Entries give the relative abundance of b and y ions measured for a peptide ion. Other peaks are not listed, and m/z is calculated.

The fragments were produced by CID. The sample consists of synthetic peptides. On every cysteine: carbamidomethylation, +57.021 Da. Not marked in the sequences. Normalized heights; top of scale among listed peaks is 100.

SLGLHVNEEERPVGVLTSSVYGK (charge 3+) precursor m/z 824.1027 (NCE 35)
* 932.476  100 y17^2
* 681.344  93 b12^2
* 982.010  91 y18^2
* 1010.552  87 y10
* 1050.540  72 y19^2
* 1108.527  70 b10
* 1109.620  54 y11
* 730.878  49 b13^2
* 607.356  26 b6
* 508.288  21 b5
* 603.840  21 y12^2
* 979.484  21 b9
* 810.933  18 y15^2
* 875.455  18 y16^2
* 505.779  17 y10^2
* 721.399  16 b7
* 746.412  16 y14^2
* 1362.774  16 y13
* 1135.592  14 y21^2
* 1361.681  13 b12
* 850.442  12 b8
* 1460.749  12 b13
* 555.314  8 y11^2
* 741.378  8 y7
* 1052.555  8 b20^2
* 1162.598  8 b22^2
* 490.246  7 b9^2
* 759.389  7 b14^2
* 808.923  7 b15^2
* 959.505  5 b18^2
* 258.145  4 b3
* 371.229  4 b4
* 554.767  4 b10^2
* 632.818  4 b11^2
* 854.462  4 y8
* 953.530  4 y9
* 1003.021  4 b19^2
* 254.648  3 b5^2
* 466.266  3 y4
* 553.298  3 y5
* 865.465  3 b16^2
* 361.203  2 b7^2
* 640.330  2 y6
* 1107.082  2 y20^2
* 1206.673  2 y12
* 1264.628  2 b11
* 1491.817  2 y14
* 425.725  1 b8^2

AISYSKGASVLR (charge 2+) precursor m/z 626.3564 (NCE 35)
* 534.296  100 y10^2
* 602.362  69 y6
* 730.457  38 y7
* 817.489  36 y8
* 1067.584  23 y10
* 490.780  16 y9^2
* 545.341  16 y5
* 474.303  10 y4
* 980.552  9 y9
* 590.838  7 y11^2
* 409.248  6 y8^2
* 707.372  6 b7
* 272.160  5 b3
* 522.256  5 b5
* 1077.594  4 b11
* 778.409  3 b8
* 288.203  2 y2
* 365.732  2 y7^2
* 387.271  2 y3
* 389.708  2 b8^2
* 482.759  2 b10^2
* 650.351  2 b6
* 964.510  2 b10
* 185.128  1 b2
* 539.301  1 b11^2

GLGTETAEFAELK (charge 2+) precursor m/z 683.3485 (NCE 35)
* 908.472  100 y8
* 807.425  54 y7
* 1037.515  54 y9
* 736.388  51 y6
* 607.345  34 y5
* 598.296  29 y11^2
* 1195.584  29 y11
* 460.277  26 y4
* 389.239  23 y3
* 329.182  17 b4
* 977.457  17 b10
* 260.197  14 y2
* 559.272  14 b6
* 1106.500  14 b11
* 458.225  11 b5
* 630.309  11 b7
* 759.352  11 b8
* 906.420  11 b9
* 1219.584  11 b12
* 569.785  9 y10^2
* 1138.563  9 y10
* 654.838  6 y12^2

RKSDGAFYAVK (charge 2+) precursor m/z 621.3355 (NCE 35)
* 487.262  100 b4
* 755.409  85 y7
* 1095.558  76 b10
* 996.490  67 b9
* 498.749  61 b9^2
* 925.453  28 b8
* 548.283  25 b10^2
* 762.389  20 b7
* 246.181  15 y2
* 480.282  14 y4
* 317.218  13 y3
* 463.230  11 b8^2
* 1085.563  9 y10
* 615.321  5 b6
* 957.468  5 y9
* 372.235  4 b3
* 543.285  4 y10^2
* 285.203  3 b2
* 381.698  3 b7^2
* 870.436  3 y8
* 544.284  2 b5
* 627.350  2 y5
* 272.646  1 b5^2
* 378.208  1 y7^2
* 698.387  1 y6

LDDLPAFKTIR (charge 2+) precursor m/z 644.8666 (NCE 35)
* 832.504  100 y7
* 344.145  44 b3
* 473.298  41 y8^2
* 530.811  41 y9^2
* 416.756  33 y7^2
* 588.325  9 y10^2
* 664.414  9 y5
* 517.346  8 y4
* 735.451  7 y6
* 389.251  6 y3
* 457.229  6 b4
* 229.118  4 b2
* 945.588  3 y8
* 1060.615  3 y9
* 288.203  2 y2
* 625.319  2 b6
* 772.388  2 b7
* 1114.614  2 b10
* 368.229  1 y6^2

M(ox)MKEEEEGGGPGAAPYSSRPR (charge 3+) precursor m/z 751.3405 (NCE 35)
* 987.469  100 y19^2
* 923.349  77 b7
* 729.858  69 y15^2
* 858.900  52 y17^2
* 665.263  46 b5
* 794.306  33 b6
* 431.730  12 y7^2
* 636.826  12 y13^2
* 467.249  8 y8^2
* 536.221  6 b4
* 579.804  6 y11^2
* 608.315  6 y12^2
* 862.453  6 y7
* 279.083  4 b2
* 407.178  4 b3
* 660.266  4 b13^2
* 1061.549  4 y10
* 272.172  2 y2
* 602.337  2 y5
* 695.784  2 b14^2

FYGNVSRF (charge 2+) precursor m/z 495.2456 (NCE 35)
* 679.352  100 y6
* 409.219  33 y3
* 311.139  29 b2
* 508.288  11 y4
* 581.272  11 b5
* 412.706  8 b7^2
* 622.331  7 y5
* 482.203  6 b4
* 322.187  5 y2
* 368.160  5 b3
* 824.405  5 b7
* 842.416  5 y7
* 311.669  4 y5^2
* 421.711  4 y7^2
* 166.086  3 y1

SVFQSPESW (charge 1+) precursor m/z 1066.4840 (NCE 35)
* 862.394  100 b8
* 518.225  97 y4
* 775.362  73 b7
* 880.384  50 y7
* 605.257  45 y5
* 549.267  19 b5
* 733.315  14 y6
* 334.176  1 b3
* 421.172  1 y3
* 462.235  1 b4
* 646.320  1 b6

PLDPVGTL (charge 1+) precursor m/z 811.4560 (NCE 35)
* 486.292  100 y5
* 680.361  80 b7
* 601.319  29 y6
* 522.292  26 b5
* 579.314  24 b6
* 326.171  19 b3
* 423.224  5 b4
* 290.171  1 y3
* 714.403  1 y7

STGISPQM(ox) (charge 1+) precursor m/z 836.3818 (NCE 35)
* 391.165  100 y3
* 478.197  40 y4
* 671.336  16 b7
* 648.302  12 y6
* 591.281  4 y5
* 294.112  3 y2
* 446.225  2 b5
* 543.277  2 b6
* 749.350  2 y7

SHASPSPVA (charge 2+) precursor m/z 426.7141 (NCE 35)
* 382.190  100 b8^2
* 332.656  25 b7^2
* 567.252  12 b6
* 286.176  10 y3
* 763.373  4 b8
* 373.208  3 y4
* 470.261  1 y5

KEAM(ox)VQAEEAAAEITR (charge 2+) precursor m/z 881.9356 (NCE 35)
* 1060.527  100 y10
* 1188.585  84 y11
* 989.490  64 y9
* 860.447  57 y8
* 731.405  52 y7
* 1287.654  43 y12
* 660.367  36 y6
* 589.330  31 y5
* 1505.726  23 y14
* 389.251  19 y3
* 518.293  18 y4
* 1032.467  13 b9
* 703.344  12 b6
* 575.286  11 b5
* 1374.621  11 b13
* 774.381  10 b7
* 817.888  10 y15^2
* 1103.504  10 b10
* 1174.541  10 b11
* 903.424  9 b8
* 1434.689  8 y13
* 1245.578  7 b12
* 1634.769  7 y15
* 753.367  5 y14^2
* 1487.705  5 b14
* 276.167  4 y2
* 476.217  4 b4
* 329.182  3 b3
* 594.796  3 y11^2
* 623.293  3 b12^2
* 687.814  3 b13^2
* 1588.752  3 b15
* 258.145  2 b2
* 495.249  2 y9^2
* 587.774  2 b11^2
* 717.848  2 y13^2
* 744.356  2 b14^2
* 552.255  1 b10^2
* 644.331  1 y12^2
* 794.880  1 b15^2